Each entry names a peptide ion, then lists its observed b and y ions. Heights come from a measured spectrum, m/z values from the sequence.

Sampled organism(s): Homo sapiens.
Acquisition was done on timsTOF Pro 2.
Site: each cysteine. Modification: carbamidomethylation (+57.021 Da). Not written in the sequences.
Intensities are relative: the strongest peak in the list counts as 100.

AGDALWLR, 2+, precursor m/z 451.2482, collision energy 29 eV
{"mz": 244.093, "int": 42} <b3>
{"mz": 288.203, "int": 17} <y2>
{"mz": 315.130, "int": 22} <b4>
{"mz": 474.282, "int": 100} <y3>
{"mz": 587.366, "int": 43} <y4>
{"mz": 614.293, "int": 31} <b6>
{"mz": 658.404, "int": 73} <y5>
{"mz": 773.430, "int": 49} <y6>
{"mz": 830.452, "int": 14} <y7>

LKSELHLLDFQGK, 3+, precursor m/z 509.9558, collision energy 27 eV
{"mz": 354.706, "int": 23} <b6++>
{"mz": 479.261, "int": 100} <y4>
{"mz": 535.803, "int": 46} <y9++>
{"mz": 571.345, "int": 31} <b5>
{"mz": 594.288, "int": 49} <y5>
{"mz": 600.325, "int": 21} <y10++>
{"mz": 643.841, "int": 51} <y11++>
{"mz": 662.867, "int": 48} <b11++>
{"mz": 707.372, "int": 10} <y6>
{"mz": 707.888, "int": 37} <y12++>
{"mz": 708.404, "int": 60} <b6>
{"mz": 820.456, "int": 9} <y7>
{"mz": 957.515, "int": 39} <y8>
{"mz": 1070.599, "int": 19} <y9>

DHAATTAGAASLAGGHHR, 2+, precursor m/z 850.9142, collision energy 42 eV
{"mz": 253.093, "int": 44} <b2>
{"mz": 312.178, "int": 35} <y2>
{"mz": 324.130, "int": 100} <b3>
{"mz": 395.167, "int": 60} <b4>
{"mz": 449.237, "int": 41} <y3>
{"mz": 496.215, "int": 56} <b5>
{"mz": 506.258, "int": 36} <y4>
{"mz": 563.280, "int": 54} <y5>
{"mz": 597.263, "int": 65} <b6>
{"mz": 634.317, "int": 49} <y6>
{"mz": 668.300, "int": 44} <b7>
{"mz": 725.321, "int": 53} <b8>
{"mz": 747.401, "int": 26} <y7>
{"mz": 796.358, "int": 46} <b9>
{"mz": 834.433, "int": 16} <y8>
{"mz": 867.396, "int": 8} <b10>
{"mz": 905.470, "int": 8} <y9>
{"mz": 954.428, "int": 32} <b11>
{"mz": 976.507, "int": 32} <y10>
{"mz": 1033.529, "int": 51} <y11>
{"mz": 1067.512, "int": 47} <b12>
{"mz": 1104.566, "int": 8} <y12>
{"mz": 1138.549, "int": 50} <b13>
{"mz": 1205.613, "int": 23} <y13>
{"mz": 1306.661, "int": 26} <y14>
{"mz": 1377.698, "int": 34} <y15>
{"mz": 1448.735, "int": 8} <y16>

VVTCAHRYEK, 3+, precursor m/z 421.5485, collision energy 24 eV
{"mz": 366.693, "int": 35} <y5++>
{"mz": 482.227, "int": 66} <y7++>
{"mz": 532.751, "int": 100} <y8++>
{"mz": 582.285, "int": 39} <y9++>
{"mz": 595.320, "int": 81} <y4>
{"mz": 732.379, "int": 61} <y5>
{"mz": 803.416, "int": 22} <y6>
{"mz": 963.447, "int": 31} <y7>

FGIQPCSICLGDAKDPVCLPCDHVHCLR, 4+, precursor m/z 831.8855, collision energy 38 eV
{"mz": 318.181, "int": 16} <b3>
{"mz": 446.240, "int": 100} <b4>
{"mz": 585.293, "int": 73} <y4>
{"mz": 597.269, "int": 96} <y9++>
{"mz": 653.811, "int": 40} <y10++>
{"mz": 733.826, "int": 58} <y11++>
{"mz": 821.420, "int": 15} <y6>
{"mz": 831.884, "int": 16} <b15++>
{"mz": 831.887, "int": 67} <y13++>
{"mz": 988.966, "int": 40} <y16++>
{"mz": 1009.960, "int": 16} <b18++>
{"mz": 1066.502, "int": 18} <b19++>
{"mz": 1074.990, "int": 31} <y18++>
{"mz": 1096.478, "int": 87} <y8>
{"mz": 1131.532, "int": 16} <y19++>
{"mz": 1193.530, "int": 42} <y9>
{"mz": 1311.606, "int": 45} <y22++>
{"mz": 1662.761, "int": 46} <b15>
{"mz": 1662.766, "int": 16} <y13>

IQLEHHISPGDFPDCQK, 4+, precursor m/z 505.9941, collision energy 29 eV
{"mz": 275.171, "int": 30} <y2>
{"mz": 324.145, "int": 32} <y5++>
{"mz": 379.701, "int": 34} <b6++>
{"mz": 435.202, "int": 23} <y3>
{"mz": 479.759, "int": 17} <b8++>
{"mz": 550.229, "int": 100} <y4>
{"mz": 556.796, "int": 42} <b10++>
{"mz": 614.309, "int": 33} <b11++>
{"mz": 621.336, "int": 24} <b5>
{"mz": 647.282, "int": 42} <y5>
{"mz": 758.394, "int": 18} <b6>
{"mz": 871.478, "int": 12} <b7>
{"mz": 958.510, "int": 46} <b8>
{"mz": 1227.612, "int": 5} <b11>

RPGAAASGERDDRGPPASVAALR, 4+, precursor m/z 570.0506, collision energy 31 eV
{"mz": 430.277, "int": 89} <y4>
{"mz": 592.276, "int": 100} <b12++>
{"mz": 605.339, "int": 94} <y12++>
{"mz": 616.378, "int": 57} <y6>
{"mz": 687.415, "int": 40} <y7>
{"mz": 784.468, "int": 89} <y8>
{"mz": 881.520, "int": 19} <y9>
{"mz": 938.542, "int": 25} <y10>

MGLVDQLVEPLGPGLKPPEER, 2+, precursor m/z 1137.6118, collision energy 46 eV
{"mz": 530.257, "int": 13} <y4>
{"mz": 627.310, "int": 13} <y5>
{"mz": 757.391, "int": 65} <b7>
{"mz": 985.502, "int": 14} <b9>
{"mz": 1192.668, "int": 100} <y11>
{"mz": 1406.735, "int": 15} <b14>

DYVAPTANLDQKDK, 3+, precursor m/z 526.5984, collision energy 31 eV
{"mz": 279.098, "int": 47} <b2>
{"mz": 378.166, "int": 100} <b3>
{"mz": 390.235, "int": 67} <y3>
{"mz": 430.727, "int": 42} <y7++>
{"mz": 449.203, "int": 11} <b4>
{"mz": 466.246, "int": 49} <y8++>
{"mz": 516.770, "int": 64} <y9++>
{"mz": 518.293, "int": 72} <y4>
{"mz": 565.296, "int": 76} <y10++>
{"mz": 600.815, "int": 59} <y11++>
{"mz": 633.320, "int": 11} <y5>
{"mz": 650.349, "int": 38} <y12++>
{"mz": 746.404, "int": 25} <y6>
{"mz": 860.447, "int": 26} <y7>
{"mz": 931.484, "int": 33} <y8>
{"mz": 1032.532, "int": 13} <y9>
{"mz": 1129.585, "int": 25} <y10>
{"mz": 1200.622, "int": 12} <y11>

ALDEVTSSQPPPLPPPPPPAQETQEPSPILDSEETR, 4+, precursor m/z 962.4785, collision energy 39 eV
{"mz": 276.167, "int": 23} <y2>
{"mz": 429.198, "int": 59} <b4>
{"mz": 528.266, "int": 44} <b5>
{"mz": 530.269, "int": 35} <y9++>
{"mz": 534.252, "int": 15} <y4>
{"mz": 621.284, "int": 8} <y5>
{"mz": 622.312, "int": 100} <y11++>
{"mz": 629.314, "int": 51} <b6>
{"mz": 686.833, "int": 40} <y12++>
{"mz": 736.311, "int": 39} <y6>
{"mz": 801.386, "int": 17} <y14++>
{"mz": 803.378, "int": 19} <b8>
{"mz": 849.395, "int": 15} <y7>
{"mz": 931.437, "int": 31} <b9>
{"mz": 962.479, "int": 60} <y8>
{"mz": 1028.490, "int": 42} <b10>
{"mz": 1059.532, "int": 28} <y9>
{"mz": 1062.508, "int": 18} <y19++>
{"mz": 1111.035, "int": 8} <y20++>
{"mz": 1146.564, "int": 15} <y10>
{"mz": 1159.561, "int": 38} <y21++>
{"mz": 1208.087, "int": 95} <y22++>
{"mz": 1243.616, "int": 47} <y11>
{"mz": 1335.679, "int": 34} <b13>
{"mz": 1372.659, "int": 18} <y12>
{"mz": 1410.208, "int": 29} <y26++>
{"mz": 1432.732, "int": 33} <b14>
{"mz": 1458.735, "int": 8} <y27++>
{"mz": 1500.718, "int": 18} <y13>

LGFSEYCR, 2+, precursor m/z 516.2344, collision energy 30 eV
{"mz": 335.150, "int": 8} <y2>
{"mz": 498.213, "int": 47} <y3>
{"mz": 627.255, "int": 30} <y4>
{"mz": 714.288, "int": 100} <y5>
{"mz": 861.356, "int": 19} <y6>
{"mz": 918.377, "int": 36} <y7>

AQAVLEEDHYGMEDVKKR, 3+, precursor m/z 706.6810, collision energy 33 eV
{"mz": 271.140, "int": 40} <b3>
{"mz": 303.214, "int": 33} <y2>
{"mz": 370.208, "int": 18} <b4>
{"mz": 483.293, "int": 33} <b5>
{"mz": 530.377, "int": 12} <y4>
{"mz": 563.290, "int": 81} <y9++>
{"mz": 631.819, "int": 51} <y10++>
{"mz": 774.447, "int": 9} <y6>
{"mz": 818.375, "int": 42} <y13++>
{"mz": 874.917, "int": 44} <y14++>
{"mz": 905.487, "int": 8} <y7>
{"mz": 924.451, "int": 35} <y15++>
{"mz": 959.970, "int": 100} <y16++>
{"mz": 962.509, "int": 31} <y8>
{"mz": 1125.572, "int": 29} <y9>
{"mz": 1473.631, "int": 10} <b13>

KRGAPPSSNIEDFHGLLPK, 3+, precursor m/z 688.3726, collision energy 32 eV
{"mz": 244.166, "int": 41} <y2>
{"mz": 255.661, "int": 41} <b5++>
{"mz": 332.711, "int": 95} <y6++>
{"mz": 342.225, "int": 31} <b3>
{"mz": 357.250, "int": 85} <y3>
{"mz": 413.262, "int": 68} <b4>
{"mz": 448.241, "int": 62} <b9++>
{"mz": 504.783, "int": 38} <b10++>
{"mz": 510.315, "int": 47} <b5>
{"mz": 527.355, "int": 48} <y5>
{"mz": 528.280, "int": 37} <y9++>
{"mz": 569.304, "int": 9} <b11++>
{"mz": 584.822, "int": 42} <y10++>
{"mz": 626.818, "int": 79} <b12++>
{"mz": 641.843, "int": 26} <y11++>
{"mz": 664.414, "int": 30} <y6>
{"mz": 685.359, "int": 59} <y12++>
{"mz": 694.399, "int": 56} <b7>
{"mz": 700.352, "int": 9} <b13++>
{"mz": 768.881, "int": 45} <b14++>
{"mz": 781.432, "int": 58} <b8>
{"mz": 797.392, "int": 9} <b15++>
{"mz": 811.482, "int": 19} <y7>
{"mz": 853.934, "int": 100} <b16++>
{"mz": 889.957, "int": 80} <y17++>
{"mz": 895.474, "int": 49} <b9>
{"mz": 910.476, "int": 60} <b17++>
{"mz": 926.509, "int": 22} <y8>
{"mz": 1008.559, "int": 21} <b10>
{"mz": 1055.552, "int": 9} <y9>
{"mz": 1168.636, "int": 41} <y10>
{"mz": 1252.628, "int": 46} <b12>
{"mz": 1282.679, "int": 17} <y11>
{"mz": 1369.711, "int": 9} <y12>
{"mz": 1399.696, "int": 9} <b13>